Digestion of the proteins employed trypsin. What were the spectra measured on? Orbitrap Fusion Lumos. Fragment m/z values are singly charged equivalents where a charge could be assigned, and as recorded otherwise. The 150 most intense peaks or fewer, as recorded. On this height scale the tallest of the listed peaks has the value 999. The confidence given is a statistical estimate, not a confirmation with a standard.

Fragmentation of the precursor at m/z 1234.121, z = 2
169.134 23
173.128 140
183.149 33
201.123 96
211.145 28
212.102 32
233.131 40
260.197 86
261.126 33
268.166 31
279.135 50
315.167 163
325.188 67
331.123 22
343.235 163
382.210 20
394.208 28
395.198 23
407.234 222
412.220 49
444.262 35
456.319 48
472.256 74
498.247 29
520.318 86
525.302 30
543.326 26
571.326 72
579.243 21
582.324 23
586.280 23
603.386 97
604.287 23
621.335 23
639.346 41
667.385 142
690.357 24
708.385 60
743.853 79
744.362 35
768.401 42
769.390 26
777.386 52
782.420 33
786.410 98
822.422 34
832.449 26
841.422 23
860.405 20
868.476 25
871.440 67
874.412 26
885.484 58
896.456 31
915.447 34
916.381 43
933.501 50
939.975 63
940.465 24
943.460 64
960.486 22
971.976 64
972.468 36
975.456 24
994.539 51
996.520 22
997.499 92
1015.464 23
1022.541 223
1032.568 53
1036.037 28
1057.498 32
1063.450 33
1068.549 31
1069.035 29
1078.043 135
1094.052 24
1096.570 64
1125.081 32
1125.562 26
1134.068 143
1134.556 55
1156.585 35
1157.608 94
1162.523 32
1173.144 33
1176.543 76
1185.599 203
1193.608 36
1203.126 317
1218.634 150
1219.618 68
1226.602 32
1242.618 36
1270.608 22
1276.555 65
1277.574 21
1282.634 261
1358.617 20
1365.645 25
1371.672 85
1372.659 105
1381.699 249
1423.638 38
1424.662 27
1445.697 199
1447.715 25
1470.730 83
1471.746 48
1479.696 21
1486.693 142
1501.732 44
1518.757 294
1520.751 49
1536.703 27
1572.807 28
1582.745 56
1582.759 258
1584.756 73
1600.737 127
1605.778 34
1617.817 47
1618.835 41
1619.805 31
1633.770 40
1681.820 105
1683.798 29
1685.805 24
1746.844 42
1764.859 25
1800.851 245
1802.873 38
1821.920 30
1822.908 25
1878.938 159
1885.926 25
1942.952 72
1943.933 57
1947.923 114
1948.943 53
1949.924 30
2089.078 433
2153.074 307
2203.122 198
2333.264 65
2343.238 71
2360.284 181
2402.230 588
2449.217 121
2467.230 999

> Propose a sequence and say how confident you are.
SINPLGGFVHYGEVTNDFIM[Oxidation]LK
Estimated probability: 0.99

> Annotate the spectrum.
a2 173.13, b2 201.12, y2 260.20, int. PLG 268.17, b3 315.17, int. INP 325.19, int. TND 331.12, y3-CH4SO 343.24, int. NPLG 382.21, b4-H2O 394.21, b4-NH3 395.20, y3 407.23, b4 412.22, y4-CH4SO 456.32, int. PLGGF 472.26, y4 520.32, b5 525.30, int. PLGGFV 571.33, b6 582.32, y5-CH4SO 603.39, b7-H2O 621.34, b7 639.35, y5 667.39, b8-H2O 768.40, b8-NH3 769.39, b15-H2O(2+) 777.39, y6 782.42, b8 786.41, y14(2+) 841.42, b9 885.48, y7 896.46, y8-CH4SO 933.50, y17-CH4SO(2+) 939.98, y16(2+) 943.46, y17(2+) 971.98, y8 997.50, b10 1022.54, y9-CH4SO 1032.57, y9 1096.57, y20-NH3(2+) 1125.56, y20(2+) 1134.07, a11 1157.61, b11 1185.60, y11-CH4SO 1218.63, b12 1242.62, y11 1282.63, b13 1371.67, y12-CH4SO 1381.70, y12 1445.70, b14 1470.73, b14 M+1 1471.75, y13-CH4SO 1518.76, y13 1582.76, y14-CH4SO 1617.82, y14 1681.82, b17 1800.85, y16-CH4SO 1821.92, y16-CH4SO M+1 1822.91, y17-CH4SO 1878.94, y16 1885.93, y17 1942.95, b18 1947.92, b18 M+1 1948.94, y19-CH4SO 2089.08, y19 2153.07, y20-CH4SO 2203.12, prec 2467.23

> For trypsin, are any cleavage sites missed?
There are none.